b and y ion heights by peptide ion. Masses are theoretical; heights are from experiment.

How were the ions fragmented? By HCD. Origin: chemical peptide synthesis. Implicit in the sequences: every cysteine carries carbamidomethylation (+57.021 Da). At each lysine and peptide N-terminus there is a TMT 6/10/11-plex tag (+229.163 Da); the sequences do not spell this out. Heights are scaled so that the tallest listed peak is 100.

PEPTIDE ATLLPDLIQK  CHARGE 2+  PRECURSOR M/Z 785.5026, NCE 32
301.207;25 <b1>
376.276;23 <y1>
402.255;27 <b2>
471.795;2 <y6++>
504.334;29 <y2>
515.339;60 <b3>
617.418;12 <y3>
628.423;100 <b4>
730.502;31 <y4>
840.503;21 <b6>
845.529;6 <y5>
942.582;83 <y6>
953.587;8 <b7>
1055.666;13 <y7>
1066.671;8 <b8>
1168.750;6 <y8>
1194.729;4 <b9>
1269.798;8 <y9>

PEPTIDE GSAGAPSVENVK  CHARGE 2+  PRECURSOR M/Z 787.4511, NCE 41
287.192;25 <b1>
374.224;42 <b2>
376.276;78 <y1>
445.261;37 <b3>
475.344;27 <y2>
501.295;6 <y7++>
502.282;100 <b4>
573.319;87 <b5>
589.387;28 <y3>
670.372;5 <b6>
718.430;17 <y4>
757.404;24 <b7>
817.498;6 <y5>
856.473;10 <b8>
904.530;5 <y6>
985.515;12 <b9>
1001.583;27 <y7>
1072.620;3 <y8>
1099.558;14 <b10>
1129.641;4 <y9>
1198.627;4 <b11>
1200.679;2 <y10>
1287.711;1 <y11>

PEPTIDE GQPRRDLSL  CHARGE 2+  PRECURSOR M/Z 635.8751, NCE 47
132.102;9 <y1>
219.134;13 <y2>
287.192;39 <b1>
334.706;8 <b4++>
412.756;23 <b5++>
415.250;100 <b2>
470.270;15 <b6++>
512.303;7 <b3>
526.812;8 <b7++>
570.328;9 <b8++>
603.346;12 <y5>
668.404;14 <b4>
856.500;3 <y7>

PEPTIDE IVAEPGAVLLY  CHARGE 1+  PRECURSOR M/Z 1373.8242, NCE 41
295.165;1 <y2>
343.254;100 <b1>
442.323;97 <b2>
513.360;66 <b3>
642.402;48 <b4>
739.455;5 <b5>
796.477;14 <b6>
867.514;9 <b7>
966.582;2 <b8>

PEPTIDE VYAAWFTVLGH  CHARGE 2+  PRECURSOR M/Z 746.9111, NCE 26
156.077;100 <y1>
213.098;94 <y2>
326.182;53 <y3>
329.239;11 <b1>
425.251;10 <y4>
492.302;4 <b2>
526.298;28 <y5>
563.339;6 <b3>
634.376;14 <b4>
673.367;4 <y6>
820.456;18 <b5>
859.446;2 <y7>
930.483;1 <y8>
967.524;12 <b6>
1001.520;1 <y9>
1068.572;17 <b7>
1164.584;2 <y10>
1167.640;16 <b8>
1280.724;20 <b9>
1337.745;22 <b10>

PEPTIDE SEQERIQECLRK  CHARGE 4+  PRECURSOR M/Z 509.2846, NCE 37
266.692;4 <y2++>
317.202;17 <b1>
323.234;9 <y3++>
376.276;66 <y1>
392.564;2 <y7+++>
403.249;54 <y4++>
430.227;40 <b5++>
444.597;35 <y8+++>
446.245;60 <b2>
467.771;29 <y5++>
486.769;31 <b6++>
487.612;6 <y9+++>
530.298;45 <y10+++>
531.800;100 <y6++>
550.799;45 <b7++>
553.621;14 <b11+++>
573.312;12 <y11+++>
574.303;40 <b3>
588.342;92 <y7++>
615.320;99 <b8++>
695.335;47 <b9++>
703.346;26 <b4>
751.877;14 <b10++>
829.928;1 <b11++>
859.447;2 <b5>

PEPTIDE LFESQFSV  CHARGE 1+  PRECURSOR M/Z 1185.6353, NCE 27
343.254;37 <b1>
352.187;2 <y3>
490.323;35 <b2>
619.365;75 <b3>
706.397;40 <b4>
834.456;94 <b5>
843.388;5 <y7>
981.524;100 <b6>
1068.556;55 <b7>

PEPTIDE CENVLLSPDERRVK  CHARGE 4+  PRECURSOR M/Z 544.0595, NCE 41
263.187;7 <y4+++>
306.201;11 <y5+++>
316.226;2 <y3++>
376.276;19 <y1>
376.894;5 <y7+++>
390.201;23 <b1>
394.277;10 <y4++>
405.905;3 <y8+++>
443.600;2 <y9+++>
458.798;31 <y5++>
475.344;7 <y2>
481.294;3 <y10+++>
516.312;5 <y6++>
519.243;31 <b2>
564.838;12 <y7++>
608.354;19 <y8++>
631.445;3 <y3>
633.286;100 <b3>
664.896;25 <y9++>
721.438;12 <y10++>
732.355;53 <b4>
770.972;1 <y11++>
845.439;17 <b5>
958.523;2 <b6>

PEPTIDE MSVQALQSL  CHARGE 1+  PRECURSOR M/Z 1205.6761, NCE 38
132.102;2 <y1>
361.211;37 <b1>
448.243;74 <b2>
547.311;52 <b3>
675.370;100 <b4>
746.407;62 <b5>
859.491;18 <b6>
987.549;7 <b7>
1074.582;1 <b8>

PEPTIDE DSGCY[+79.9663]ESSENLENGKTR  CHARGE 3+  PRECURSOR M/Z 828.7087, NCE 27
175.119;16 <y1>
345.197;81 <b1>
345.727;12 <y4++>
402.748;76 <y5++>
432.229;20 <b2>
467.269;11 <y6++>
523.811;19 <y7++>
580.833;72 <y8++>
645.354;16 <y9++>
688.870;20 <y10++>
732.386;53 <y11++>
804.489;13 <y5>
918.422;10 <y13++>
933.531;13 <y6>
1021.354;16 <b6>
1026.948;30 <y15++>
1070.464;100 <y16++>
1155.504;20 <b16++>
1324.460;15 <b9>
1680.630;13 <b12>

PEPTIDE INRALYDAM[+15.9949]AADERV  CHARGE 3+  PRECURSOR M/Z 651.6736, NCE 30
274.187;7 <y2>
307.203;3 <b3++>
403.230;100 <y3>
538.309;63 <b7++>
573.827;3 <b8++>
589.294;3 <y5>
647.345;10 <b9++>
660.331;7 <y6>
682.863;7 <b10++>
718.382;7 <b11++>
775.895;90 <b12++>
840.417;3 <b13++>
878.404;13 <y8>